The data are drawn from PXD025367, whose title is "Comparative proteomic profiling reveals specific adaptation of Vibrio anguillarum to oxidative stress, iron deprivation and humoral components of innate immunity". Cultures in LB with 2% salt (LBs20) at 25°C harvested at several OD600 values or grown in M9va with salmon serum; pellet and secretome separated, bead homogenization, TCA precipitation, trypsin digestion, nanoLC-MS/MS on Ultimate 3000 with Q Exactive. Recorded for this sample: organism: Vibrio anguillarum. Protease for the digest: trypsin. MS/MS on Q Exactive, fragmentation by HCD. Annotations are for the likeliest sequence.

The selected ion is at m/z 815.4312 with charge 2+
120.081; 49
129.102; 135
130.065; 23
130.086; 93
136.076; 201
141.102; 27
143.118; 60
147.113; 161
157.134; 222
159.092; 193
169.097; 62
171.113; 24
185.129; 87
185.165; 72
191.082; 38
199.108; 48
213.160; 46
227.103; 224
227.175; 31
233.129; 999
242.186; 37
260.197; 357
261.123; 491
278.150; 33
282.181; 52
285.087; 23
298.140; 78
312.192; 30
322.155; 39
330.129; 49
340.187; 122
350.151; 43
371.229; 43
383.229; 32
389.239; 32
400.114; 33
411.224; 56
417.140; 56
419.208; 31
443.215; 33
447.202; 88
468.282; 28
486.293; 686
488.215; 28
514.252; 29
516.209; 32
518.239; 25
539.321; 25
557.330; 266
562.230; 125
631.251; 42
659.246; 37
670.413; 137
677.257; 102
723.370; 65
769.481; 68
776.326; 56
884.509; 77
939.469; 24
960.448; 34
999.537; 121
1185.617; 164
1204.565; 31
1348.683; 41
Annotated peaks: 147.11 y1 +K | 260.20 y2 +I | 389.24 y3 +E | 486.29 y4 +P | 557.33 y5 +A | 670.41 y6 +I | 769.48 y7 +V | 884.51 y8 +D | 999.54 y9 +N(+0.98) | 1185.62 y10 +W | 1348.68 y11 +Y | 723.37 y12^2 +P | 185.13 b2 +AL | 282.18 b3 +P | 960.45 b8 | 129.10 y1-18 | 130.09 y1-17 | 242.19 y2-18 | 371.23 y3-18 | 468.28 y4-18 | 539.32 y5-18 | 157.13 a2 | 141.10 internal-AP-28 | 169.10 internal-AP | 185.17 internal-VI-28 | 199.11 internal-PE-28 | 213.16 internal-VI | 227.10 internal-PE | 233.13 internal-PY-28 | 261.12 internal-PY | 298.14 internal-APE | 322.16 internal-YW-28 | 330.13 internal-N(+0.98)DV | 340.19 internal-PEI | 350.15 internal-YW | 411.22 internal-IAPE | 417.14 internal-WN(+0.98)D | 443.22 internal-N(+0.98)DVI | 447.20 internal-PYW | 516.21 internal-WN(+0.98)DV | 562.23 internal-PYWN(+0.98) | 677.26 internal-PYWN(+0.98)D | 776.33 internal-PYWN(+0.98)DV | 136.08 Y immonium | 159.09 W immonium
Best hit: ALPYWN(+0.98)DVIAPEIK
P(correct): 99%
Modifications: deamidation on N6; Calculated mass: 1628.8450 Da; Intensity explained: 91%; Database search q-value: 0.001; Measured neutral mass: 1628.848 Da